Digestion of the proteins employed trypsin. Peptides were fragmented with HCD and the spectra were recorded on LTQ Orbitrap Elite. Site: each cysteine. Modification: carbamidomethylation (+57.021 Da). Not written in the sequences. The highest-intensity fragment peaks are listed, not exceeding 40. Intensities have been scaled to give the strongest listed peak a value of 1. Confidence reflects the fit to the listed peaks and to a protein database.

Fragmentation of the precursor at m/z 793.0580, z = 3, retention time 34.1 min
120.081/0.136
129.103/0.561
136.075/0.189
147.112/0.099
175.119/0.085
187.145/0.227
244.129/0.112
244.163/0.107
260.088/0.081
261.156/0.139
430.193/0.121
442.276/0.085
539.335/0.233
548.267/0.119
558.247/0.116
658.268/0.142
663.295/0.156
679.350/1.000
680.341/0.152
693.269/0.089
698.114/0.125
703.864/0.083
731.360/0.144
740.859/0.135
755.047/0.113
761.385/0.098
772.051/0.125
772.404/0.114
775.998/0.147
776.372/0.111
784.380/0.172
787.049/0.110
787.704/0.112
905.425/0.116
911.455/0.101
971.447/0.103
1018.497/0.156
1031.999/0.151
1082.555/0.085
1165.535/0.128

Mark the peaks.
{"y(1)-H2O": 129.103, "y(9)": 1018.497, "y(6)": 663.295, "b(12)++": 680.341, "y(18)++": 1031.999, "y(2)": 261.156, "y(10)": 1165.535, "b(4)": 430.193, "y(5)": 548.267, "b(5)": 558.247, "y(8)": 905.425, "y(2)-NH3": 244.129, "y(7)": 776.372, "parent-H2O+++": 787.049, "b(9)": 971.447, "y(1)": 147.112, "y(13)++": 761.385, "y(12)++": 703.864}

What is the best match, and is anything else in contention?
DAKDQANIDKIM[+15.9949]IELDGTENK (99%)

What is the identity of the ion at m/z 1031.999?
Ion y(18)++ is the peak at m/z 1031.999: the last 18 residues (DQANIDKIMIELDGTENK), charge 2+.

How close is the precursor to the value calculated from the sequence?
With a calculated m/z of 793.0566, the error comes to +1.8 ppm.

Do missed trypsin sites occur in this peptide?
missed=2; after K3 and K10.